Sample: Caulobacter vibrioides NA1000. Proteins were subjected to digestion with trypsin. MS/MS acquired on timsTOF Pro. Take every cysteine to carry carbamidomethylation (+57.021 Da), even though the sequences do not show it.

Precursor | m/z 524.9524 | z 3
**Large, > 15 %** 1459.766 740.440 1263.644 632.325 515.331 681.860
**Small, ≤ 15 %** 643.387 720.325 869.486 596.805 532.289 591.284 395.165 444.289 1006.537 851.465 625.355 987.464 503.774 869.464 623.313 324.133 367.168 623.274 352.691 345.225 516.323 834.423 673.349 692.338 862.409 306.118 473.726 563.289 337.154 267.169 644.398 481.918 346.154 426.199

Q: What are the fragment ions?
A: 345.225 -> y3 +AVR, 444.289 -> y4 +V, 515.331 -> y5 +A, 643.387 -> y6 +Q, 740.440 -> y7 +P, 869.486 -> y8 +E, 1006.537 -> y9 +H, 503.774 -> y9^2, 532.289 -> y10^2 +G, 596.805 -> y11^2 +E, 1263.644 -> y12 +A, 632.325 -> y12^2, 681.860 -> y13^2 +V, 1459.766 -> y14 +P, 352.691 -> b7^2, 851.465 -> y8-H2O, 623.313 -> y12-H2O^2, 673.349 -> y13-NH3^2, 306.118 -> internal-EGH-H2O, 324.133 -> internal-EGH, 395.165 -> internal-AEGH, 426.199 -> internal-EPQA

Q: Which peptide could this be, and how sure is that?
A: LPVAEGHEPQAVAVR, probability 99%

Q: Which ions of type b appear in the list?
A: b7.

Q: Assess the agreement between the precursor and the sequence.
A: -4.2 ppm, based on a calculated m/z of 524.9546.

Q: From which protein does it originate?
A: Bifunctional glutamine synthetase adenylyltransferase/adenylyl-removing enzyme (glnE, Q9A4S7), residues 227 to 241.

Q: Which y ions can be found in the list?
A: y3, y4, y5, y6, y7, y8, y9, y10, y11, y12, y13 and y14.